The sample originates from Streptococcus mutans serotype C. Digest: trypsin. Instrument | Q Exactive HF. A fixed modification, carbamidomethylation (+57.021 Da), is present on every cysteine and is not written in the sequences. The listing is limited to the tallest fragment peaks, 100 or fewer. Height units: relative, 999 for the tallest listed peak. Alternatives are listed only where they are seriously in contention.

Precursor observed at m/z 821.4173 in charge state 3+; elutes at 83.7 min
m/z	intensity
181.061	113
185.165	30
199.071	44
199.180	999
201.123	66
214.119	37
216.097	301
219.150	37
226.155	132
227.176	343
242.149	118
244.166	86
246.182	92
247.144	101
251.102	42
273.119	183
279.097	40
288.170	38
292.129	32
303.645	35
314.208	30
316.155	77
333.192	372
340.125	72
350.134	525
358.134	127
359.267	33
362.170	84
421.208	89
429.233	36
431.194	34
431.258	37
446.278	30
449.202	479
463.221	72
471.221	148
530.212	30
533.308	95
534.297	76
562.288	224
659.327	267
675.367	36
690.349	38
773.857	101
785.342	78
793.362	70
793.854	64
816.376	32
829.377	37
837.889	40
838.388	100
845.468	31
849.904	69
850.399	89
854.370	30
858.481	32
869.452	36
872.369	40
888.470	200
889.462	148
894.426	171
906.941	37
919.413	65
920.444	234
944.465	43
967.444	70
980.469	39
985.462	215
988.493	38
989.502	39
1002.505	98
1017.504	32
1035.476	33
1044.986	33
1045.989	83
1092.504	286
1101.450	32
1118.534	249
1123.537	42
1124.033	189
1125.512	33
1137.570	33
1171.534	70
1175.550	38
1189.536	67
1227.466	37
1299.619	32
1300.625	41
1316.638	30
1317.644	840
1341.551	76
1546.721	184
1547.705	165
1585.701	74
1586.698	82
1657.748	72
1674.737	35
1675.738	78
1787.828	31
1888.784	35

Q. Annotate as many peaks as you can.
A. y2 at 333.19, y3 at 446.28, y4 at 533.31, y9 at 920.44, y10 at 1035.48, y11 at 1092.50, y13 at 1317.64, y13²⁺ at 659.33, y16 at 1546.72, y16²⁺ at 773.86, y17²⁺ at 837.89, y18 at 1787.83, y18²⁺ at 894.43, y20²⁺ at 1017.50, y22²⁺ at 1118.53, b2 at 227.18, b3 at 314.21, b4 at 429.23, b6 at 675.37, y13-H2O at 1299.62, y13-NH3 at 1300.63, y17-NH3 at 1657.75, y17-NH3²⁺ at 829.38, a2 at 199.18, int IS at 201.12, int FV-CO at 219.15, int PK at 226.16, int IQ at 242.15, int FV at 247.14, int SDF at 350.13, int QGGD at 358.13, int DFV at 362.17, int SDFV at 449.20, int ISDF at 463.22

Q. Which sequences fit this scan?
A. IISDFVIQGGDPKGDGSGGESIWK, probability 90%

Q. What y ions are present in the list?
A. y2, y3, y4, y9, y10, y11, y13, y16, y17, y18, y20 and y22.

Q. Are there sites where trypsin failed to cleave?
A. Yes, 1; the enzyme did not cut after K13.

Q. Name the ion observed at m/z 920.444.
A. The peak at m/z 920.444 is assigned to y9, which represents the last 9 residues (GSGGESIWK), charge 1+.